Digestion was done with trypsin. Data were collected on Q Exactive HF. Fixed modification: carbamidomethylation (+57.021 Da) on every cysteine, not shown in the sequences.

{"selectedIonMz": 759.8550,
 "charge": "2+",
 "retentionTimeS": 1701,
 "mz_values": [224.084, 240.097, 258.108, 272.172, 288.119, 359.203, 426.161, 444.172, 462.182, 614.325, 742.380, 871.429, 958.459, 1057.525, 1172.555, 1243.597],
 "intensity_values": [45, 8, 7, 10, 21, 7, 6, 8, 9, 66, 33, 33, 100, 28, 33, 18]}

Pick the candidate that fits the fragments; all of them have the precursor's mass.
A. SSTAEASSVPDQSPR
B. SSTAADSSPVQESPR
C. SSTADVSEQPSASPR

C - SSTADVSEQPSASPR. Matched fragment ions of the b and y series: 4 for A, 4 for B and 10 for C.

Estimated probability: 99%
Peak annotations: b3-H2O at 258.11; y2 at 272.17; internal TAD at 288.12; y3 at 359.20; b5-H2O at 444.17; b5 at 462.18; y6 at 614.33; y7 at 742.38; y8 at 871.43; y9 at 958.46; y10 at 1057.53; y11 at 1172.56; y12 at 1243.60